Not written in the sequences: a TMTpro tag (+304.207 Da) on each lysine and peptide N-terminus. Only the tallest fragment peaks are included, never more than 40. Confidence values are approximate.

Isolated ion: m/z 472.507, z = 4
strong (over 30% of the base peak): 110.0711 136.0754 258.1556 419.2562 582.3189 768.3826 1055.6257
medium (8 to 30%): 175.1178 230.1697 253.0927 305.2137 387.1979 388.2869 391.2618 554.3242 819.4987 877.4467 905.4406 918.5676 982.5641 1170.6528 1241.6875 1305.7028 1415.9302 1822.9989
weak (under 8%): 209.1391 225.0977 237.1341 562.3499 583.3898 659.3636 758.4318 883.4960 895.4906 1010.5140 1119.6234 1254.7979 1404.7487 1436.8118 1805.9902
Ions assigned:
* 110.0711 = imm(H)
* 136.0754 = imm(Y)
* 175.1178 = y1
* 209.1391 = HV-CO internal
* 225.0977 = DH-CO internal
* 237.1341 = HV internal
* 253.0927 = DH internal
* 258.1556 = y2-CH4SO
* 305.2137 = cleaved tag
* 387.1979 = y3-CH4SO
* 391.2618 = a1
* 419.2562 = b1
* 554.3242 = a2
* 562.3499 = KE internal
* 582.3189 = b2
* 768.3826 = b4
* 819.4987 = y4-CH4SO
* 877.4467 = a5
* 883.4960 = y4
* 905.4406 = b5
* 918.5676 = y5-CH4SO
* 982.5641 = y5
* 1055.6257 = y6-CH4SO
* 1119.6234 = y6
* 1170.6528 = y7-CH4SO
* 1241.6875 = y8-CH4SO
* 1404.7487 = y9-CH4SO
* 1436.8118 = b7
Possible peptides: {"NYADHVKEM(+15.99)R": "99%"}
Modifications: oxidation on M9; Matched intensity: 87%; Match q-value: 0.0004; Source protein: Oxaloacetate tautomerase FAHD1, mitochondrial (Fahd1, Q8R0F8); Position in protein: 23-32; Species: Mus musculus; Observed mass: 1885.999 Da; Order taken from the database: A3-D4, E8-M9

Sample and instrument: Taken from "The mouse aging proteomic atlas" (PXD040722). The sample originates from Mus musculus. The sample: strain: C57BL/6J; genotype: wild type; mixed in run: ages 6, 15, 24 and 30 months. Enzyme: trypsin. Tandem mass spectra were obtained on Orbitrap Fusion Lumos.